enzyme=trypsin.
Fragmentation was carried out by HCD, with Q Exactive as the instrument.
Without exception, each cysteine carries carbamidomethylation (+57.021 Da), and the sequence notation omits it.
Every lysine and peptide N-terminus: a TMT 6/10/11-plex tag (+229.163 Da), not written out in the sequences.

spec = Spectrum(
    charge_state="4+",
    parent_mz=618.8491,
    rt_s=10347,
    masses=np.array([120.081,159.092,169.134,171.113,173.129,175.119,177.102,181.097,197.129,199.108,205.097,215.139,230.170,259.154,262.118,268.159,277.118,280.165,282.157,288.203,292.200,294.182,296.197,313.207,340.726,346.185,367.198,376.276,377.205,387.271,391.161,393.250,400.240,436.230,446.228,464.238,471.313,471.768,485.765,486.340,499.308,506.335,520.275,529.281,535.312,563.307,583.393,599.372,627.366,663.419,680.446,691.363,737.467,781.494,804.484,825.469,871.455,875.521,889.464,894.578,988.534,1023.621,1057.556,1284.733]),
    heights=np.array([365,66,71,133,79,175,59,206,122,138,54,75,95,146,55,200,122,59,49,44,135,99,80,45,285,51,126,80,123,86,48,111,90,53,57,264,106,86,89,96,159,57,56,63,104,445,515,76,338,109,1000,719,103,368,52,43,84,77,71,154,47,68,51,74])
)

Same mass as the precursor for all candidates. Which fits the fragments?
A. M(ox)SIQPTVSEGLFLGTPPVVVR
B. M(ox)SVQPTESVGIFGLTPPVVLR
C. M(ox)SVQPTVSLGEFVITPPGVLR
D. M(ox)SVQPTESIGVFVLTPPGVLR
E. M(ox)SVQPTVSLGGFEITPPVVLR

(E)
b and y ion matches: 4 for A, 15 for B, 10 for C, 9 for D and 18 for E.

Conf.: confident
Peak identities: y1 (175.12); y2 (288.20); y3 (387.27); y4 (486.34); y5 (583.39); y5^2 (292.20); y6 (680.45); y6^2 (340.73); y7 (781.49); y8 (894.58); y9 (1023.62); y12 (1284.73); b1 (377.21); b2 (464.24); b3 (563.31); b4 (691.36); b6 (889.46); b7 (988.53); y6-NH3 (663.42); b2-CH4SO (400.24); b2-H2O (446.23); b3-CH4SO (499.31); b4-CH4SO (627.37); b6-CH4SO (825.47); b6-H2O (871.46); b8-H2O (1057.56); a3 (535.31); internal-PV-CO (169.13); internal-LG (171.11); internal-GF-CO (177.10); internal-PT-H2O (181.10); internal-PV (197.13); internal-PT (199.11); internal-GF (205.10); internal-IT (215.14); internal-GGF (262.12); internal-FE (277.12); internal-PPV (294.18); internal-PVV (296.20); internal-GGFE (391.16); internal-PPVV (393.25); internal-PPVVL (506.34); imm(F) (120.08); intact tag (230.17)